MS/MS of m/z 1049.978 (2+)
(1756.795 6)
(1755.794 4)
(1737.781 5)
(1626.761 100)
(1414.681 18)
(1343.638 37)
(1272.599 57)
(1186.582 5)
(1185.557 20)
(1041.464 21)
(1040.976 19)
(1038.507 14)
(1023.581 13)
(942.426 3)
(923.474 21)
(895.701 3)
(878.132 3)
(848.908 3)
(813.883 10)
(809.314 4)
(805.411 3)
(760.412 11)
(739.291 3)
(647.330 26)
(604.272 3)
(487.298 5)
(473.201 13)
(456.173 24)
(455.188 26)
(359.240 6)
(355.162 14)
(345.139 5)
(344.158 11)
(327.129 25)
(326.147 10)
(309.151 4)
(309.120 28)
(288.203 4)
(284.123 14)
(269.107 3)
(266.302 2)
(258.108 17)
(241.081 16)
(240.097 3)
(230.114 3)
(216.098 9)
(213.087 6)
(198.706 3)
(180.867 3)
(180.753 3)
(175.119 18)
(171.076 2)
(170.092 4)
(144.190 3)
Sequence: QSQEPDAASFDYIC[+57.0215]QALR
Assignment confidence: near certain, 99%
Modifications: carbamidomethylation on C14 | Bonds covered: 15 of 17 | Protein: Chemotaxis protein CheA (cheA, P07363) | Order not shown by the fragments: Q1-S2, P5-D6
Explained peaks:
y14: 1626.76
y10: 1272.60
y11: 1343.64
y5: 647.33
b4-18: 455.19
b3-17: 327.13
b4-17: 456.17
y7: 923.47
prec-17^2: 1041.46
y9: 1185.56
prec-18^2: 1040.98
y12: 1414.68
y1: 175.12
int QE: 258.11
y8: 1038.51
int PDA: 284.12
int QEP: 355.16
b4: 473.20
y6: 760.41
b3: 344.16
b3-18: 326.15
y14^2: 813.88
b2: 216.10
y15 13C: 1756.80
y3: 359.24
int PD: 213.09
y15-18: 1737.78
y4: 487.30
int SQE: 345.14
y15: 1755.79
y2: 288.20
b7-17: 739.29
y16^2: 942.43
int QE-18: 240.10
int AAS: 230.11

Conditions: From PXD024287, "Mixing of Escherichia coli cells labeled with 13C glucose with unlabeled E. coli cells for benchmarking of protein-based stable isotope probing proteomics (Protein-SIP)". In terms of species, the sample is from Escherichia coli. Proteins were subjected to digestion with trypsin. Acquisition details: instrument Q Exactive Plus, fragmentation HCD.